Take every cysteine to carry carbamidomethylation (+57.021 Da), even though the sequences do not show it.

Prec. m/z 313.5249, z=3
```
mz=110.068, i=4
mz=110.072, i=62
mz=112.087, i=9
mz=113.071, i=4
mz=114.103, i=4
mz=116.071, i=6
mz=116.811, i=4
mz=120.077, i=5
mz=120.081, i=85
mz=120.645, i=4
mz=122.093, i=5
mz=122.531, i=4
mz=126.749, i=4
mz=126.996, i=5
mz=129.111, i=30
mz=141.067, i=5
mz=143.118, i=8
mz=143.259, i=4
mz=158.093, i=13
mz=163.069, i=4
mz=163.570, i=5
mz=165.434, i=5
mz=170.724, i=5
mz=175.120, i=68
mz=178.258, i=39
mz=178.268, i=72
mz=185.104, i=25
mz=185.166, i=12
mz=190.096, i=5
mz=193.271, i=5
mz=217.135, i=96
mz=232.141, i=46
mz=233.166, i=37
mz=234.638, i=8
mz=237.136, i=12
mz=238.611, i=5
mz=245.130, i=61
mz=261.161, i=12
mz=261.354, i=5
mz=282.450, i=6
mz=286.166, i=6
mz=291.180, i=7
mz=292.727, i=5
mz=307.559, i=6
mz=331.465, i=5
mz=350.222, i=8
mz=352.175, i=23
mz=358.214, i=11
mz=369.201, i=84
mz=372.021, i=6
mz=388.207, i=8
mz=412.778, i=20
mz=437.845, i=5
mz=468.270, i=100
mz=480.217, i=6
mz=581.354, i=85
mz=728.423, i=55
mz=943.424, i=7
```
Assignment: LPFLVHGR (firm, 99%)
Modified residues: none; Elemental formula: C45H71N13O9; Theoretical neutral mass: 937.5498 Da; Precursor mass error: +3.3 ppm; Intensity explained: 73%; Organism: Rhizobium etli; Order not fixed by the main ion series: L1-P2
Matched peaks: immonium H 110.072; immonium R-NH3 112.087; immonium F 120.081; y1-NH3 158.093; y1 175.120; y3²⁺ 185.104; PF-CO internal 217.135; y2 232.141; FL-CO internal 233.166; y4²⁺ 234.638; VH internal 237.136; PF internal 245.130; FL internal 261.161; y5²⁺ 291.180; LVH internal 350.222; y3-NH3 352.175; b3 358.214; y3 369.201; y4 468.270; y5 581.354; y6 728.423

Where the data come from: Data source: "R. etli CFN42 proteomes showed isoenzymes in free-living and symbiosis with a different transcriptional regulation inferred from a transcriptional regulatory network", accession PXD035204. The biological material was derived from Rhizobium etli CFN 42. Comparative proteomics of Rhizobium etli CFN42 grown free-living for 6 h in ammonium-succinate minimal medium versus bacteroids isolated from Phaseolus vulgaris nodules at 18 days post-inoculation. Protein profiles were used to identify condition-specific isoenzymes and to infer transcriptional regulatory networks for each state. The peptides come from proteins digested with trypsin. Fragment spectra were generated by HCD and measured on LTQ.